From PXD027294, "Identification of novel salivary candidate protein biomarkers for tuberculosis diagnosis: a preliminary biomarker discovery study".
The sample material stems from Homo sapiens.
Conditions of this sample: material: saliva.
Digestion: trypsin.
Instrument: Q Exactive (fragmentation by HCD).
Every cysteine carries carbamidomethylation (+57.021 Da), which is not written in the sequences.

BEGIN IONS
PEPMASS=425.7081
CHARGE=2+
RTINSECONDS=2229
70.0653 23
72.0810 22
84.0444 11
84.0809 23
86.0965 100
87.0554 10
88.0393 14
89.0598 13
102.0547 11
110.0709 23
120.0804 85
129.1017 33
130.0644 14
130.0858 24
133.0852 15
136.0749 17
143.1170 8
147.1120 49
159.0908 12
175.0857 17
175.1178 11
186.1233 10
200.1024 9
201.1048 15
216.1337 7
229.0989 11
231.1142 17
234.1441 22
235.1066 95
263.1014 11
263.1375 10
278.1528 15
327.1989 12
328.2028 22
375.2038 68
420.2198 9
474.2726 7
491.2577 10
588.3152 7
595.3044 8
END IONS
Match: DFNVPMK 99%
Modifications: none | Chemical formula: C38H59N9O11S | Calculated mass: 849.4055 Da | Share of listed intensity explained: 57% | Bonds covered: 5 of 6 | Measured neutral mass: 849.402 Da | Specificity: one end was not made by the enzyme | Order not fixed by the main ion series: D1-F2
Fragment annotation:
70.0653  immonium P
72.0810  immonium V
84.0809  immonium K-NH3
87.0554  immonium N
88.0393  a1
120.0804  immonium F
129.1017  y1-H2O
130.0858  y1-NH3
147.1120  y1
201.1048  int. PM-CO
229.0989  int. PM
235.1066  a2
263.1014  b2
278.1528  y2
375.2038  y3
474.2726  y4
588.3152  y5